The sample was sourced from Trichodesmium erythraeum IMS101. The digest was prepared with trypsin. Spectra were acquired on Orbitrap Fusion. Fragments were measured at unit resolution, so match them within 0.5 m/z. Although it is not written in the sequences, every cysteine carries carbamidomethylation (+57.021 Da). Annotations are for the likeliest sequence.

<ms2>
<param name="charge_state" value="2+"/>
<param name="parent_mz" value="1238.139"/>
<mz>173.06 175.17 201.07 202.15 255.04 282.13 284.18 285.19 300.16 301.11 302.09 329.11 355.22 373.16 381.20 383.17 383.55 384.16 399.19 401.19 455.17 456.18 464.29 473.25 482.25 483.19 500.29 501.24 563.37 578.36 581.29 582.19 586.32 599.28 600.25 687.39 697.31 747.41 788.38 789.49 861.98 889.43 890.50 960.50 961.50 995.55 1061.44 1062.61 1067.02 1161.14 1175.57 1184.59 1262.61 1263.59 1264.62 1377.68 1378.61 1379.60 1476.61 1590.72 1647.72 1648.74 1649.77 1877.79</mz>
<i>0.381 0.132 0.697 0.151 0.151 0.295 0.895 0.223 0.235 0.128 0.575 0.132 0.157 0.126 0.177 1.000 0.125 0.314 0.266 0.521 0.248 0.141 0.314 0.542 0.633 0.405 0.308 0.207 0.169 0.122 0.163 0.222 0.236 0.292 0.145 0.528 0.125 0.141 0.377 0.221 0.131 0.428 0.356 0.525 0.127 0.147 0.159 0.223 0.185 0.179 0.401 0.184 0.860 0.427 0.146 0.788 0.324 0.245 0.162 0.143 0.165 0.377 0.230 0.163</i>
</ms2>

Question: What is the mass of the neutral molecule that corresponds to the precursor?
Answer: The value is 2474.263 Da, the product of (m/z − 1.00728) and 2.

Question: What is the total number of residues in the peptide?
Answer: It has 24 residues.

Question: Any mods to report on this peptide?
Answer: The answer is no.

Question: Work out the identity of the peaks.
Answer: 175.17 (y1), 473.25 (y4), 586.32 (y5), 687.39 (y6), 788.38 (y7), 889.43 (y8), 960.50 (y9), 1061.44 (y10), 1175.57 (y11), 1262.61 (y12), 1377.68 (y13), 1476.61 (y14), 1590.72 (y15), 1647.72 (y16), 201.07 (b2), 302.09 (b3), 401.19 (b4), 500.29 (b5), 599.28 (b6), 455.17 (y4-H2O), 284.18 (b3-H2O), 383.17 (b4-H2O), 482.25 (b5-H2O), 581.29 (b6-H2O), 173.06 (a2), 373.16 (a4), 600.25 (b6 isotope), 789.49 (y7 isotope), 961.50 (y9 isotope), 1263.59 (y12 isotope), 1378.61 (y13 isotope)

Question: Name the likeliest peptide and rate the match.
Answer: TVTVVVNDGNVDSNTATTTINIAR, almost certain

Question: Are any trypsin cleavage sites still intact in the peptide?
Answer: None were missed.

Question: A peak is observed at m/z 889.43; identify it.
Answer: Ion y8 is the peak at m/z 889.43: the last 8 residues (TTTINIAR), charge 1+.

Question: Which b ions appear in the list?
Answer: b2, b3, b4, b5 and b6.